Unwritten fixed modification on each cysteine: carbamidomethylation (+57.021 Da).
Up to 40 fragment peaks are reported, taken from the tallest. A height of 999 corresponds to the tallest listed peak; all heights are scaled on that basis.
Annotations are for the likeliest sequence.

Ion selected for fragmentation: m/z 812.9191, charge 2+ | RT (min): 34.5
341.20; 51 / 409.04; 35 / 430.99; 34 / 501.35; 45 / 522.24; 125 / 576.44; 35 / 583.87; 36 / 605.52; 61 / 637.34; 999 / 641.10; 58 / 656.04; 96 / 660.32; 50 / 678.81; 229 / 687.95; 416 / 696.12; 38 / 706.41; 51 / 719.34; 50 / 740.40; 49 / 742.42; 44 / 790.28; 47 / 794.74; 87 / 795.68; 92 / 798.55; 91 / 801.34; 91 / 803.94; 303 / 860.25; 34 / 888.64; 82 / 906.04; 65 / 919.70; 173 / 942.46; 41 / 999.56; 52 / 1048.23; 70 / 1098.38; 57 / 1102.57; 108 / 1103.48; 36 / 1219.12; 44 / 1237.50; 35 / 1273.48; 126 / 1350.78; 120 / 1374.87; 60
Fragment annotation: {"501.35": "y4", "719.34": "y6 +AM(+15.99)", "919.70": "y8 +IS", "1273.48": "y11 +PQE", "637.34": "y11++", "1374.87": "y12 +T", "687.95": "y12++", "706.41": "b6", "1237.50": "b11", "1350.78": "b12 +L", "801.34": "b7-H2O", "888.64": "b8-H2O", "803.94": "parent-H2O++"}
Sequences that fit:
#1 SYTPQEISAM(+15.99)ILQK, probability 99%
Mods: oxidation on M10 | Precursor error: +3.6 ppm | Cleavages seen: 7 of 13 | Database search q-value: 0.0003 | Measured neutral mass: 1623.824 Da

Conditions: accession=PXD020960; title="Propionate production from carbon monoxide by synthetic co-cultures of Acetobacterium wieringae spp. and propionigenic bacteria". Species listed for the study: Acetobacterium wieringae and Anaerotignum neopropionicum DSM 3847. The study asks how a synthetic co-culture of the carboxydotrophic acetogen Acetobacterium wieringae strain JM and the propionigenic Anaerotignum neopropionicum converts carbon monoxide into propionate. Co-cultures grown on CO with acetate were sampled for proteomics at the acetogenic phase (day 4) and at later propionigenic phases (days 11 and 15); gel lanes were cut into slices and measured separately. Recorded for this sample: strain: Acetobacterium wieringae strain JM + Anaerotignum neopropionicum DSM 3847; material: cell pellet; treatment: carbon monoxide with 20 mM acetate; medium: basal medium with 1 mM formate, 0.1 g/L yeast extract, 20 mM acetate, CO/N2/CO2 (50:30:20) headspace; time: day 4; extract: SDS lysate, in-gel trypsin digest; fraction: gel slice 1. Protease: trypsin. Fragment spectra were generated by CID and measured on LTQ Orbitrap. Fragments were measured at unit resolution, so match them within 0.5 m/z.